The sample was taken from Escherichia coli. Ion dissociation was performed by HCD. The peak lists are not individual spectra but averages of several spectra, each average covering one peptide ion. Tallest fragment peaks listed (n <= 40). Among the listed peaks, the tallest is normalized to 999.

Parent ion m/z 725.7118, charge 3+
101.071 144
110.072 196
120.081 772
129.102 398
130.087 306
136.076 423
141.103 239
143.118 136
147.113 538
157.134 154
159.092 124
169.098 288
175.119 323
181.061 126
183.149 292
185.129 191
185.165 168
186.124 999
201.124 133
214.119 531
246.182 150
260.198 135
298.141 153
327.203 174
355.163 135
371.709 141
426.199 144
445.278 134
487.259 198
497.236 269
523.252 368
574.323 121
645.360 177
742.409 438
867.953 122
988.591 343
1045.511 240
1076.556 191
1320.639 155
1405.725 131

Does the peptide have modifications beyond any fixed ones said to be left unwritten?
Yes, this peptide carries a sodium ion in place of a proton on D9.

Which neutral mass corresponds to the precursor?
Applying (m/z − 1.00728) × 3 yields 2174.114 Da.

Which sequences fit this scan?
NVLQPIGWDAFGLPAEGAAVK + a sodium ion in place of a proton (+21.982 Da) (site open) (prob. 0.99)

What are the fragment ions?
101.07 imm(Q)
120.08 imm(F)
129.10 y1-H2O
130.09 y1-NH3
141.10 internal PA-CO
147.11 y1
159.09 imm(W)
169.10 internal PA
186.12 a2
214.12 b2
246.18 y2
298.14 internal PAE
327.20 b3
355.16 internal PAEG
371.71 y8++
426.20 internal PAEGA
445.28 y5
497.24 internal PAEGAA
574.32 y6
645.36 y7
742.41 y8
1045.51 b9
1320.64 b12

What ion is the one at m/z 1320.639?
m/z 1320.639 is due to b12, that is, the first 12 residues (NVLQPIGWDAFG), charge 1+.

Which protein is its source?
Leucine--tRNA ligase (leuS, P07813), residues 72 to 92.

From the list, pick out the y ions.
y1, y2, y5, y6, y7 and y8.

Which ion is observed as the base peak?
m/z 186.124 is a2: the first 2 residues (NV), charge 1+, minus CO.